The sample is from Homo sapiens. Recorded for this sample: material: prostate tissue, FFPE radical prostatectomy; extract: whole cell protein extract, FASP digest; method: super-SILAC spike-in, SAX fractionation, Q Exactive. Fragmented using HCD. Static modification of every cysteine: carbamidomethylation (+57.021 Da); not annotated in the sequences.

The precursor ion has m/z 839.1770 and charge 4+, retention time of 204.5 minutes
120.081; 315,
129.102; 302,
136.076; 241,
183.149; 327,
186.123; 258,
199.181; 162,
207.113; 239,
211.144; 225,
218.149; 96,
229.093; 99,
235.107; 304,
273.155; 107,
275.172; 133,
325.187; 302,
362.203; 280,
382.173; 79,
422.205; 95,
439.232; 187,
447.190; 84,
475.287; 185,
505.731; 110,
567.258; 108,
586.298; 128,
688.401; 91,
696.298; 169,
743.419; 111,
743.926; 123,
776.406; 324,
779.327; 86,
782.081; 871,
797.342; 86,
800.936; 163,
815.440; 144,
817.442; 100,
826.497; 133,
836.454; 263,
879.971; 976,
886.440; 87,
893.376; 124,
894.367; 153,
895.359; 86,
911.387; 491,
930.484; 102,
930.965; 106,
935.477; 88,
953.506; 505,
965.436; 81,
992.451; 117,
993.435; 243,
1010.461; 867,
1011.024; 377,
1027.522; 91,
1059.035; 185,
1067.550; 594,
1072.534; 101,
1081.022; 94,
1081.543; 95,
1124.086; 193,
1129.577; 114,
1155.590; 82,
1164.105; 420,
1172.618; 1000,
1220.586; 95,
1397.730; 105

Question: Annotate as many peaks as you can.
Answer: y2 +KA 218.149 | y3 +G 275.172 | y4 +S 362.203 | y5 +L 475.287 | y7 +NV 688.401 | y8 +E 817.442 | y14²⁺ 743.419 | y15²⁺ +D 800.936 | y16²⁺ +A 836.454 | y17²⁺ +S 879.971 | y18²⁺ +F 953.506 | y20²⁺ +NN 1067.550 | y21²⁺ +L 1124.086 | y22²⁺ +P 1172.618 | y22³⁺ 782.081 | b2 +YA 235.107 | b3 +F 382.173 | b5 +GQ 567.258 | b6 +E 696.298 | b7 +T 797.342 | b8 +N 911.387 | b9 +V 1010.461 | b11 +PL 1220.586 | y20-NH3²⁺ 1059.035 | y22-NH3²⁺ 1164.105 | b7-H2O 779.327 | b8-H2O 893.376 | b8-NH3 894.367 | b9-H2O 992.451 | b9-NH3 993.435 | a2 207.113 | int. PL-CO 183.149 | int. GK 186.123 | int. PL 211.144 | int. NN 229.093 | int. SGK 273.155 | int. PLN 325.187 | int. PLNN 439.232 | int. PLNNF 586.298 | imm. F 120.081 | imm. Y 136.076 | y14²⁺ 13C 743.926

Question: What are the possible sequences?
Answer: YAFGQETNVPLNNFSADQVTRALENVLSGKA (99%)

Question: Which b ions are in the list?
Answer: b2, b3, b5, b6, b7, b8, b9 and b11.